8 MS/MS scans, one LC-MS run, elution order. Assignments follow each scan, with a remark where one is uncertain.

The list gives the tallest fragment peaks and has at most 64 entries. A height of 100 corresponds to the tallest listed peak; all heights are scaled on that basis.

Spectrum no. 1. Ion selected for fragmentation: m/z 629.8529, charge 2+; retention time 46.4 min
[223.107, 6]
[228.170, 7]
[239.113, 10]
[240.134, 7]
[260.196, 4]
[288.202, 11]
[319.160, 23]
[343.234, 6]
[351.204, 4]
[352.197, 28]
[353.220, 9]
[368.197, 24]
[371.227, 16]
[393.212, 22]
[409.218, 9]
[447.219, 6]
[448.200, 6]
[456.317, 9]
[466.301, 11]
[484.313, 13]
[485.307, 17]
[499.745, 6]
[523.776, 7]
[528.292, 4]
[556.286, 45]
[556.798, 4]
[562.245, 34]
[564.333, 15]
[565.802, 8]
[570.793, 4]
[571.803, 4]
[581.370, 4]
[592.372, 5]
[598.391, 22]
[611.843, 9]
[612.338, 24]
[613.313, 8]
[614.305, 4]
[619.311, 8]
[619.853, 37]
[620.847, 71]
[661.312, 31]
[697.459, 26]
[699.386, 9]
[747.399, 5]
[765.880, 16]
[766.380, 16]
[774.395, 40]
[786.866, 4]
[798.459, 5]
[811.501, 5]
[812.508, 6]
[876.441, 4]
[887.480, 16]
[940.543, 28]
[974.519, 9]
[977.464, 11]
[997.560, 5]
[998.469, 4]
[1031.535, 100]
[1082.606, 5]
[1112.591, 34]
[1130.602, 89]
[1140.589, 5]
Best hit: KVGSLLVNQ(deam)GDK 0.98
Modified residues: deamidation on Q9; Precursor error: -1.3 ppm; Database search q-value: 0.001; Observed mass: 1257.691 Da; Order not fixed by the main ion series: none
What each peak is:
[223.107, 6] <?>
[228.170, 7] <b2>
[239.113, 10] <?>
[240.134, 7] <?>
[260.196, 4] <?>
[288.202, 11] <?>
[319.160, 23] <y3>
[343.234, 6] <?>
[351.204, 4] <?>
[352.197, 28] <?>
[353.220, 9] <?>
[368.197, 24] <?>
[371.227, 16] <GSLL internal>
[393.212, 22] <?>
[409.218, 9] <?>
[447.219, 6] <?>
[448.200, 6] <y4>
[456.317, 9] <?>
[466.301, 11] <?>
[484.313, 13] <?>
[485.307, 17] <b5>
[499.745, 6] <?>
[523.776, 7] <?>
[528.292, 4] <?>
[556.286, 45] <?>
[556.798, 4] <b11++>
[562.245, 34] <y5>
[564.333, 15] <?>
[565.802, 8] <y11++>
[570.793, 4] <?>
[571.803, 4] <?>
[581.370, 4] <b6-NH3>
[592.372, 5] <?>
[598.391, 22] <b6>
[611.843, 9] <?>
[612.338, 24] <?>
[613.313, 8] <?>
[614.305, 4] <?>
[619.311, 8] <?>
[619.853, 37] <?>
[620.847, 71] <p-H2O++>
[661.312, 31] <y6>
[697.459, 26] <b7>
[699.386, 9] <?>
[747.399, 5] <?>
[765.880, 16] <?>
[766.380, 16] <?>
[774.395, 40] <y7>
[786.866, 4] <?>
[798.459, 5] <?>
[811.501, 5] <b8>
[812.508, 6] <?>
[876.441, 4] <?>
[887.480, 16] <y8>
[940.543, 28] <b9>
[974.519, 9] <y9>
[977.464, 11] <?>
[997.560, 5] <b10>
[998.469, 4] <?>
[1031.535, 100] <y10>
[1082.606, 5] <?>
[1112.591, 34] <b11>
[1130.602, 89] <y11>
[1140.589, 5] <?>

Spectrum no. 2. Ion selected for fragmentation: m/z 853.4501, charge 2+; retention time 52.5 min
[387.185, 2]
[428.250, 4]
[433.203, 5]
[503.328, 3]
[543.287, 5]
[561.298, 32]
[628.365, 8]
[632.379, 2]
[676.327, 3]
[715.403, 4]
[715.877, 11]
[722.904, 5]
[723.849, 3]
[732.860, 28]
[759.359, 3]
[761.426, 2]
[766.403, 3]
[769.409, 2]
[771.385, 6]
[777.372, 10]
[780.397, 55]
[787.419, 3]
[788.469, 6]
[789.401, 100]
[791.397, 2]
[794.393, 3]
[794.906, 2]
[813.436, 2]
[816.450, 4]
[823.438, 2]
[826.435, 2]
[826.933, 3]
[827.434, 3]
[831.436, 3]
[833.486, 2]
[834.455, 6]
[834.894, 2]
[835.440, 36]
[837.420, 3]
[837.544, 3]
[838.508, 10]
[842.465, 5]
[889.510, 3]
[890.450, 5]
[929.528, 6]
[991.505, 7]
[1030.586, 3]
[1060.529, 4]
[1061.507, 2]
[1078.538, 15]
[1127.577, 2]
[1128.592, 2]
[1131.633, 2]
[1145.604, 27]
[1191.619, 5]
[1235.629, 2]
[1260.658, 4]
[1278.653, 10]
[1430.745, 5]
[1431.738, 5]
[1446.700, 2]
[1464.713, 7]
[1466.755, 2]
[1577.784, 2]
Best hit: KIGQ(deam)SLSTLTDREEK 0.98
Modified residues: deamidation on Q4; Precursor error: -2.2 ppm; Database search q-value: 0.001; Observed mass: 1704.886 Da; Order not fixed by the main ion series: G3-Q4, R12-E13
What each peak is:
[387.185, 2] <y3-H2O>
[428.250, 4] <b4>
[433.203, 5] <?>
[503.328, 3] <?>
[543.287, 5] <y4-H2O>
[561.298, 32] <y4>
[628.365, 8] <b6>
[632.379, 2] <?>
[676.327, 3] <y5>
[715.403, 4] <b7>
[715.877, 11] <b13++>
[722.904, 5] <?>
[723.849, 3] <y13-H2O++>
[732.860, 28] <y13++>
[759.359, 3] <y6-H2O>
[761.426, 2] <?>
[766.403, 3] <?>
[769.409, 2] <?>
[771.385, 6] <b14-H2O++>
[777.372, 10] <y6>
[780.397, 55] <b14++>
[787.419, 3] <?>
[788.469, 6] <?>
[789.401, 100] <y14++>
[791.397, 2] <?>
[794.393, 3] <?>
[794.906, 2] <?>
[813.436, 2] <?>
[816.450, 4] <b8>
[823.438, 2] <?>
[826.435, 2] <?>
[826.933, 3] <?>
[827.434, 3] <?>
[831.436, 3] <?>
[833.486, 2] <?>
[834.455, 6] <?>
[834.894, 2] <?>
[835.440, 36] <?>
[837.420, 3] <?>
[837.544, 3] <?>
[838.508, 10] <?>
[842.465, 5] <?>
[889.510, 3] <?>
[890.450, 5] <y7>
[929.528, 6] <b9>
[991.505, 7] <y8>
[1030.586, 3] <b10>
[1060.529, 4] <y9-H2O>
[1061.507, 2] <y9-NH3>
[1078.538, 15] <y9>
[1127.577, 2] <?>
[1128.592, 2] <?>
[1131.633, 2] <?>
[1145.604, 27] <b11>
[1191.619, 5] <y10>
[1235.629, 2] <?>
[1260.658, 4] <?>
[1278.653, 10] <y11>
[1430.745, 5] <b13>
[1431.738, 5] <b13 isotope>
[1446.700, 2] <y13-H2O>
[1464.713, 7] <y13>
[1466.755, 2] <?>
[1577.784, 2] <y14>

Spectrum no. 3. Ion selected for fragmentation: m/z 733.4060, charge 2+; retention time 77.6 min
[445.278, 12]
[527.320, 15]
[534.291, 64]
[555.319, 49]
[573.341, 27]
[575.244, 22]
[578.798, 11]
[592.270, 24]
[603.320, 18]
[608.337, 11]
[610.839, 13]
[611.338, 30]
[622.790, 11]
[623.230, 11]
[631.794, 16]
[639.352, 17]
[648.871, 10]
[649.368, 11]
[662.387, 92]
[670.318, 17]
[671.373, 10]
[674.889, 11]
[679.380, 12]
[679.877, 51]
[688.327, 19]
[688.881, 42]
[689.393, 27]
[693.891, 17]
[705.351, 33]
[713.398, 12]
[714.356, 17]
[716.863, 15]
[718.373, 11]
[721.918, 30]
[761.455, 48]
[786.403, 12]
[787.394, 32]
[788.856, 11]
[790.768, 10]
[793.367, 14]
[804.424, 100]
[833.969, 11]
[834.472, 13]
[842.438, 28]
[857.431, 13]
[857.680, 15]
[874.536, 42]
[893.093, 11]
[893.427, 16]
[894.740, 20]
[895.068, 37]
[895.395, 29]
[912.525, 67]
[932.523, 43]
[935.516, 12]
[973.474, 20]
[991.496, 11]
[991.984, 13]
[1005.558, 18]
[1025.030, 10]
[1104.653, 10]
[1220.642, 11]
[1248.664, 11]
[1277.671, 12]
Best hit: AGVSNYIVKPFTVA 0.90
Modified residues: none; Precursor error: -0.1 ppm; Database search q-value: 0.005; Observed mass: 1464.797 Da; Order not fixed by the main ion series: A1-Y6, P10-T12
What each peak is:
[445.278, 12] <?>
[527.320, 15] <?>
[534.291, 64] <y5>
[555.319, 49] <?>
[573.341, 27] <?>
[575.244, 22] <b6-NH3>
[578.798, 11] <?>
[592.270, 24] <b6>
[603.320, 18] <?>
[608.337, 11] <?>
[610.839, 13] <y11-H2O++>
[611.338, 30] <y11-NH3++>
[622.790, 11] <?>
[623.230, 11] <?>
[631.794, 16] <?>
[639.352, 17] <b12++>
[648.871, 10] <?>
[649.368, 11] <?>
[662.387, 92] <y6>
[670.318, 17] <?>
[671.373, 10] <?>
[674.889, 11] <?>
[679.380, 12] <?>
[679.877, 51] <b13-H2O++>
[688.327, 19] <b7-NH3>
[688.881, 42] <b13++>
[689.393, 27] <?>
[693.891, 17] <?>
[705.351, 33] <b7>
[713.398, 12] <?>
[714.356, 17] <?>
[716.863, 15] <?>
[718.373, 11] <?>
[721.918, 30] <?>
[761.455, 48] <y7>
[786.403, 12] <b8-H2O>
[787.394, 32] <b8-NH3>
[788.856, 11] <?>
[790.768, 10] <?>
[793.367, 14] <?>
[804.424, 100] <b8>
[833.969, 11] <?>
[834.472, 13] <?>
[842.438, 28] <?>
[857.431, 13] <?>
[857.680, 15] <?>
[874.536, 42] <y8>
[893.093, 11] <?>
[893.427, 16] <?>
[894.740, 20] <?>
[895.068, 37] <?>
[895.395, 29] <?>
[912.525, 67] <?>
[932.523, 43] <b9>
[935.516, 12] <?>
[973.474, 20] <?>
[991.496, 11] <?>
[991.984, 13] <?>
[1005.558, 18] <?>
[1025.030, 10] <?>
[1104.653, 10] <?>
[1220.642, 11] <?>
[1248.664, 11] <?>
[1277.671, 12] <b12>

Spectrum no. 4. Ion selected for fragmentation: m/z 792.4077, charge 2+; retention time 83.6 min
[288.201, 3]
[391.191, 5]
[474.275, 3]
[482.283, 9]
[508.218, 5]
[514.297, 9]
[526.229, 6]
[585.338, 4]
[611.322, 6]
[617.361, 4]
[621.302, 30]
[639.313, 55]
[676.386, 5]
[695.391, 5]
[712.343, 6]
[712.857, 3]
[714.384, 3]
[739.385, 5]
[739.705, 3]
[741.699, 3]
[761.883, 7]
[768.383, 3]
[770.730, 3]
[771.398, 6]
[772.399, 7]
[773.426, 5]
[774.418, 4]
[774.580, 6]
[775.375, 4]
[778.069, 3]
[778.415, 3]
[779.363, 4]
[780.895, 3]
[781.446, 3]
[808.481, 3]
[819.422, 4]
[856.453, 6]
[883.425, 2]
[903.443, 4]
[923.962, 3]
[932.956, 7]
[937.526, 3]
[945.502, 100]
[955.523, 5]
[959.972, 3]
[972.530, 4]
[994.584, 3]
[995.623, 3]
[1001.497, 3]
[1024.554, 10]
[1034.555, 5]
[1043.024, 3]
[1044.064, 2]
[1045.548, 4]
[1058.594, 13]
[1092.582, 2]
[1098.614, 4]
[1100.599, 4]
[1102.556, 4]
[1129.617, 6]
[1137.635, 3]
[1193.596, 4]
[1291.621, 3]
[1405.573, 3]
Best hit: GSFYALPQ(deam)SPQLFK 0.25 or GSFYALPQSPQ(deam)LFK 0.20
Localization is not certain.
Observed mass: 1582.801 Da
What each peak is for the leading candidate:
[288.201, 3] <?>
[391.191, 5] <?>
[474.275, 3] <?>
[482.283, 9] <?>
[508.218, 5] <b5-H2O>
[514.297, 9] <?>
[526.229, 6] <b5>
[585.338, 4] <?>
[611.322, 6] <a6>
[617.361, 4] <?>
[621.302, 30] <b6-H2O>
[639.313, 55] <b6>
[676.386, 5] <?>
[695.391, 5] <?>
[712.343, 6] <?>
[712.857, 3] <?>
[714.384, 3] <?>
[739.385, 5] <?>
[739.705, 3] <?>
[741.699, 3] <?>
[761.883, 7] <?>
[768.383, 3] <?>
[770.730, 3] <?>
[771.398, 6] <?>
[772.399, 7] <?>
[773.426, 5] <?>
[774.418, 4] <?>
[774.580, 6] <?>
[775.375, 4] <?>
[778.069, 3] <?>
[778.415, 3] <?>
[779.363, 4] <?>
[780.895, 3] <?>
[781.446, 3] <?>
[808.481, 3] <?>
[819.422, 4] <?>
[856.453, 6] <?>
[883.425, 2] <?>
[903.443, 4] <?>
[923.962, 3] <?>
[932.956, 7] <?>
[937.526, 3] <?>
[945.502, 100] <y8>
[955.523, 5] <?>
[959.972, 3] <?>
[972.530, 4] <?>
[994.584, 3] <?>
[995.623, 3] <?>
[1001.497, 3] <?>
[1024.554, 10] <?>
[1034.555, 5] <?>
[1043.024, 3] <?>
[1044.064, 2] <?>
[1045.548, 4] <?>
[1058.594, 13] <y9>
[1092.582, 2] <?>
[1098.614, 4] <?>
[1100.599, 4] <?>
[1102.556, 4] <?>
[1129.617, 6] <y10>
[1137.635, 3] <?>
[1193.596, 4] <?>
[1291.621, 3] <?>
[1405.573, 3] <?>

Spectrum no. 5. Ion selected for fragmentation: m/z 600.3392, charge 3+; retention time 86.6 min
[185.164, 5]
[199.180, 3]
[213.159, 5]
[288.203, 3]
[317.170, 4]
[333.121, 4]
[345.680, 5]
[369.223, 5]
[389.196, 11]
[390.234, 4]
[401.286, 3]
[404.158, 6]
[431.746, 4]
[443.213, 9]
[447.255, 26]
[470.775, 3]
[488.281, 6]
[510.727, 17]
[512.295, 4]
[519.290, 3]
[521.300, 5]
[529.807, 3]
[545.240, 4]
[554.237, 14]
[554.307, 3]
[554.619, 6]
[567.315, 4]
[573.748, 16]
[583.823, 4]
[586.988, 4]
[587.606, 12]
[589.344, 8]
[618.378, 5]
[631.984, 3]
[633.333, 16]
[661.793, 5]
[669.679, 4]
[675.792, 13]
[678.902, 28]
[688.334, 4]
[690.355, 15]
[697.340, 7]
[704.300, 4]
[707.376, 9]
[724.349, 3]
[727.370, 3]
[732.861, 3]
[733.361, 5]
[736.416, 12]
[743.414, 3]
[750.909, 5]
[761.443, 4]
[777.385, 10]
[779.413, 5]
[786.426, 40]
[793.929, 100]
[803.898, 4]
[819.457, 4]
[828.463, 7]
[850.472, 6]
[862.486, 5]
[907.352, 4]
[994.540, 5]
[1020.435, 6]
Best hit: VLDN(deam)PDTVLVHILPPR 0.50
Observed mass: 1797.996 Da
What each peak is:
[185.164, 5] <a2>
[199.180, 3] <?>
[213.159, 5] <b2>
[288.203, 3] <?>
[317.170, 4] <?>
[333.121, 4] <?>
[345.680, 5] <?>
[369.223, 5] <y3>
[389.196, 11] <?>
[390.234, 4] <?>
[401.286, 3] <?>
[404.158, 6] <?>
[431.746, 4] <?>
[443.213, 9] <b4>
[447.255, 26] <?>
[470.775, 3] <?>
[488.281, 6] <?>
[510.727, 17] <?>
[512.295, 4] <?>
[519.290, 3] <?>
[521.300, 5] <?>
[529.807, 3] <?>
[545.240, 4] <?>
[554.237, 14] <?>
[554.307, 3] <?>
[554.619, 6] <?>
[567.315, 4] <y15+++>
[573.748, 16] <?>
[583.823, 4] <?>
[586.988, 4] <?>
[587.606, 12] <?>
[589.344, 8] <?>
[618.378, 5] <?>
[631.984, 3] <?>
[633.333, 16] <?>
[661.793, 5] <?>
[669.679, 4] <?>
[675.792, 13] <?>
[678.902, 28] <y12++>
[688.334, 4] <?>
[690.355, 15] <?>
[697.340, 7] <?>
[704.300, 4] <?>
[707.376, 9] <?>
[724.349, 3] <?>
[727.370, 3] <?>
[732.861, 3] <?>
[733.361, 5] <?>
[736.416, 12] <y13++>
[743.414, 3] <?>
[750.909, 5] <?>
[761.443, 4] <?>
[777.385, 10] <?>
[779.413, 5] <?>
[786.426, 40] <?>
[793.929, 100] <y14++>
[803.898, 4] <?>
[819.457, 4] <?>
[828.463, 7] <?>
[850.472, 6] <y15++>
[862.486, 5] <?>
[907.352, 4] <?>
[994.540, 5] <?>
[1020.435, 6] <?>

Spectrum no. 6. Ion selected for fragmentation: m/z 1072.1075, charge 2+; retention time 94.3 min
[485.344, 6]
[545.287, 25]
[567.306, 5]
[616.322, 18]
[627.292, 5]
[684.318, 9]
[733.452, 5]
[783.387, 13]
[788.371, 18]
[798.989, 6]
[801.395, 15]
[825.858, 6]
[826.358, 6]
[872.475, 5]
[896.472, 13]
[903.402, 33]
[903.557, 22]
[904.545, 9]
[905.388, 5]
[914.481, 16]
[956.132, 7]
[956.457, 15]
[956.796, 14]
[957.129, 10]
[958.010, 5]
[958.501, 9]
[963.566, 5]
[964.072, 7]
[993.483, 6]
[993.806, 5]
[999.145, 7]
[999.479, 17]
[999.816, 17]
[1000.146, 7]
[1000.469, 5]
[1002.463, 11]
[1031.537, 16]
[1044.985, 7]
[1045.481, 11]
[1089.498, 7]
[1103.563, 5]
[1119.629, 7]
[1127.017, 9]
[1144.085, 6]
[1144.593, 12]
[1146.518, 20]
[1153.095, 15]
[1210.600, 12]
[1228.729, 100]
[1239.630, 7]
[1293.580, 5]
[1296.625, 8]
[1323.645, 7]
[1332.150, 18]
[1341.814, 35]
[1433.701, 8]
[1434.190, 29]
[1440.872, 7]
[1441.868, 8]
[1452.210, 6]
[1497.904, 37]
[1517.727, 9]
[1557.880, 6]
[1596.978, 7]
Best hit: SESLEVGVIPIDAVFTPLKK at M+1 0.90
Modified residues: none; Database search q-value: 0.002; Observed mass: 2142.200 Da (M+1 peak); Order not fixed by the main ion series: S1-E2, S3-E5, P10-D12, A13-V14, F15-T16, P17-K20
What each peak is:
[485.344, 6] <y4>
[545.287, 25] <?>
[567.306, 5] <?>
[616.322, 18] <?>
[627.292, 5] <b6-H2O>
[684.318, 9] <b7-H2O>
[733.452, 5] <y6>
[783.387, 13] <b8-H2O>
[788.371, 18] <?>
[798.989, 6] <y15++>
[801.395, 15] <b8>
[825.858, 6] <?>
[826.358, 6] <?>
[872.475, 5] <?>
[896.472, 13] <b9-H2O>
[903.402, 33] <?>
[903.557, 22] <y8>
[904.545, 9] <?>
[905.388, 5] <?>
[914.481, 16] <b9>
[956.132, 7] <?>
[956.457, 15] <?>
[956.796, 14] <?>
[957.129, 10] <?>
[958.010, 5] <?>
[958.501, 9] <?>
[963.566, 5] <y18++>
[964.072, 7] <y18++ isotope>
[993.483, 6] <?>
[993.806, 5] <?>
[999.145, 7] <?>
[999.479, 17] <?>
[999.816, 17] <?>
[1000.146, 7] <?>
[1000.469, 5] <?>
[1002.463, 11] <?>
[1031.537, 16] <?>
[1044.985, 7] <?>
[1045.481, 11] <?>
[1089.498, 7] <?>
[1103.563, 5] <?>
[1119.629, 7] <?>
[1127.017, 9] <?>
[1144.085, 6] <?>
[1144.593, 12] <?>
[1146.518, 20] <?>
[1153.095, 15] <?>
[1210.600, 12] <?>
[1228.729, 100] <y11>
[1239.630, 7] <b12>
[1293.580, 5] <?>
[1296.625, 8] <?>
[1323.645, 7] <?>
[1332.150, 18] <?>
[1341.814, 35] <y12>
[1433.701, 8] <?>
[1434.190, 29] <?>
[1440.872, 7] <y13>
[1441.868, 8] <y13 isotope>
[1452.210, 6] <?>
[1497.904, 37] <y14>
[1517.727, 9] <?>
[1557.880, 6] <?>
[1596.978, 7] <y15>

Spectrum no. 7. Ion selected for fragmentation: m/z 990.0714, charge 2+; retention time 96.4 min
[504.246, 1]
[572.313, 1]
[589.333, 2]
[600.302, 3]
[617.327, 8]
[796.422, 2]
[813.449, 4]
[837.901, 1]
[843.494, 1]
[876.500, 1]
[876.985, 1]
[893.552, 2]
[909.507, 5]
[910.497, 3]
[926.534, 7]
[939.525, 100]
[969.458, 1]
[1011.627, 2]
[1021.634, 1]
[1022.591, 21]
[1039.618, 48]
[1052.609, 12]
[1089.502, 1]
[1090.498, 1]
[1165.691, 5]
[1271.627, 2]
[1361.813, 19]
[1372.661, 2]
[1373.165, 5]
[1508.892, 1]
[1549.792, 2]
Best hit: ILENFPVLLPPQESLIR at M+1 0.90
Modified residues: none; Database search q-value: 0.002; Observed mass: 1978.128 Da (M+1 peak); Order not fixed by the main ion series: I1-N4, P6-V7, P10-R17
What each peak is:
[504.246, 1] <LENF internal>
[572.313, 1] <?>
[589.333, 2] <a5>
[600.302, 3] <b5-NH3>
[617.327, 8] <b5>
[796.422, 2] <b7-NH3>
[813.449, 4] <b7>
[837.901, 1] <?>
[843.494, 1] <?>
[876.500, 1] <?>
[876.985, 1] <?>
[893.552, 2] <?>
[909.507, 5] <b8-NH3>
[910.497, 3] <?>
[926.534, 7] <b8>
[939.525, 100] <y8>
[969.458, 1] <?>
[1011.627, 2] <a9>
[1021.634, 1] <?>
[1022.591, 21] <b9-NH3>
[1039.618, 48] <b9>
[1052.609, 12] <y9>
[1089.502, 1] <?>
[1090.498, 1] <?>
[1165.691, 5] <y10>
[1271.627, 2] <?>
[1361.813, 19] <y12>
[1372.661, 2] <?>
[1373.165, 5] <?>
[1508.892, 1] <y13>
[1549.792, 2] <?>

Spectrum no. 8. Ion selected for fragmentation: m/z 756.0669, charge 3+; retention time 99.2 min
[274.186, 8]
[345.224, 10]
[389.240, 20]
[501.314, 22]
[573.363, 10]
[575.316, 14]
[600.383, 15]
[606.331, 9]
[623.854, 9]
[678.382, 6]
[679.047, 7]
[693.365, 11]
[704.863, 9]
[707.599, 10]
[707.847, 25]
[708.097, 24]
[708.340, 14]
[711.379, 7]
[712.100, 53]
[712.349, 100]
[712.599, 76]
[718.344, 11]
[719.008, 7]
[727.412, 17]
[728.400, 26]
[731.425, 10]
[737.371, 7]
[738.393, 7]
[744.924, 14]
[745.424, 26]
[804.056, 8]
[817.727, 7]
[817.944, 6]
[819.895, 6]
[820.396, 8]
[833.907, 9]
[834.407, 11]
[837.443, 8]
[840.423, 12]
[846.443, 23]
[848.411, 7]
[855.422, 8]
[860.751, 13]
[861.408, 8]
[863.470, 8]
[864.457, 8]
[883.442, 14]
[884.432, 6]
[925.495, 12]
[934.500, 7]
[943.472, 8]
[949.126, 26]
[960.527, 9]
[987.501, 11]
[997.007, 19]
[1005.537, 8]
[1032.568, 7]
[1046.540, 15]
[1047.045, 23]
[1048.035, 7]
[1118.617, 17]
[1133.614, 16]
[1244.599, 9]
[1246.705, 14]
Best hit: VSQFLGLPFSTQ(deam)TQMVNIVR 0.80
Observed mass: 2265.179 Da
What each peak is:
[274.186, 8] <y2>
[345.224, 10] <?>
[389.240, 20] <?>
[501.314, 22] <y4>
[573.363, 10] <?>
[575.316, 14] <b5>
[600.383, 15] <y5>
[606.331, 9] <?>
[623.854, 9] <?>
[678.382, 6] <?>
[679.047, 7] <?>
[693.365, 11] <?>
[704.863, 9] <?>
[707.599, 10] <?>
[707.847, 25] <?>
[708.097, 24] <?>
[708.340, 14] <?>
[711.379, 7] <?>
[712.100, 53] <?>
[712.349, 100] <?>
[712.599, 76] <?>
[718.344, 11] <?>
[719.008, 7] <?>
[727.412, 17] <b7-H2O>
[728.400, 26] <b7-NH3>
[731.425, 10] <y6>
[737.371, 7] <?>
[738.393, 7] <?>
[744.924, 14] <?>
[745.424, 26] <b7>
[804.056, 8] <?>
[817.727, 7] <?>
[817.944, 6] <?>
[819.895, 6] <?>
[820.396, 8] <?>
[833.907, 9] <?>
[834.407, 11] <?>
[837.443, 8] <y15-H2O++>
[840.423, 12] <?>
[846.443, 23] <y15++>
[848.411, 7] <?>
[855.422, 8] <?>
[860.751, 13] <?>
[861.408, 8] <?>
[863.470, 8] <?>
[864.457, 8] <?>
[883.442, 14] <?>
[884.432, 6] <?>
[925.495, 12] <?>
[934.500, 7] <?>
[943.472, 8] <?>
[949.126, 26] <?>
[960.527, 9] <y8>
[987.501, 11] <?>
[997.007, 19] <?>
[1005.537, 8] <?>
[1032.568, 7] <?>
[1046.540, 15] <?>
[1047.045, 23] <?>
[1048.035, 7] <?>
[1118.617, 17] <?>
[1133.614, 16] <?>
[1244.599, 9] <?>
[1246.705, 14] <?>

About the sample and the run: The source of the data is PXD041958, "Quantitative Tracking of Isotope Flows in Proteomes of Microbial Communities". The protease used was trypsin. Acquisition: CID on LTQ Orbitrap Velos.